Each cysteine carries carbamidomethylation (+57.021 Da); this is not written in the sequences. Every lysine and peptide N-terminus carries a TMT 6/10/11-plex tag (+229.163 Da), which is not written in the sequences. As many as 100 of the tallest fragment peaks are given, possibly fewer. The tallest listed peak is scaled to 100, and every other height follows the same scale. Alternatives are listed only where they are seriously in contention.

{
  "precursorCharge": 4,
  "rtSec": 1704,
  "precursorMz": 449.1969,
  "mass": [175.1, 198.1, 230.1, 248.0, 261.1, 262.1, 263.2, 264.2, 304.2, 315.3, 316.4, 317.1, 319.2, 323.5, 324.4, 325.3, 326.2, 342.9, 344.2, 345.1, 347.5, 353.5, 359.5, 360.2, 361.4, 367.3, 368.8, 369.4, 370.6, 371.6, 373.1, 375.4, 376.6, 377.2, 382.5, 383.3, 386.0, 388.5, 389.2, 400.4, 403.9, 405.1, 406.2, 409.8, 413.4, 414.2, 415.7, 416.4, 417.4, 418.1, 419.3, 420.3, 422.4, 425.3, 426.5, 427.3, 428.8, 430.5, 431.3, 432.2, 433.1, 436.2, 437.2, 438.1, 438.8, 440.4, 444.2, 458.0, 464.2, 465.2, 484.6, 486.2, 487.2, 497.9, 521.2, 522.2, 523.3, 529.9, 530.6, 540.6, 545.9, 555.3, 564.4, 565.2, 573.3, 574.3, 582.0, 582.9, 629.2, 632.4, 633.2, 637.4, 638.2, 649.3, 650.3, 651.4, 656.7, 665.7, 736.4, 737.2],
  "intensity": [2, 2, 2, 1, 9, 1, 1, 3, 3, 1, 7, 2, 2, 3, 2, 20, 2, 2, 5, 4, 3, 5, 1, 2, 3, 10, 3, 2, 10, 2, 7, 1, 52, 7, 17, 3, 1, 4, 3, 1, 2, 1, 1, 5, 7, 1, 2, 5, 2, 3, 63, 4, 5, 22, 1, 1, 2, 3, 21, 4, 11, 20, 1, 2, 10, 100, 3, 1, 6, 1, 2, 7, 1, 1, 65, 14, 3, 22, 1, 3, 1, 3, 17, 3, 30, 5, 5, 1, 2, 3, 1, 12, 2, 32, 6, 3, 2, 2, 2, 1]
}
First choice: HGHSYCSSQGCER, probability 0.99
Modifications: only the fixed ones; Formula: C68[13C]4H109N24[15N]O25S2; Matched intensity: 33%; Backbone bonds with an ion: 7 of 12; Species: Homo sapiens; Measured neutral mass: 1792.758 Da
Marked peaks:
175.1  y1
304.2  y2
464.2  y3
521.2  y4
261.1  y4^2+
649.3  y5
736.4  y6
367.3  b1
529.9  b7^2+
573.3  b8^2+
637.4  b9^2+
425.3  b9^3+
564.4  b8-H2O^2+
465.2  y3 isotope
522.2  y4 isotope
650.3  y5 isotope
737.2  y6 isotope

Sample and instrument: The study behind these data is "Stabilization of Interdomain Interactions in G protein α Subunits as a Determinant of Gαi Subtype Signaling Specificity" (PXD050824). The sample is from Homo sapiens. Digestion: trypsin. Mass spectrometer Orbitrap Fusion, fragmentation CID. Fragments were measured at unit resolution, so match them within 0.5 m/z.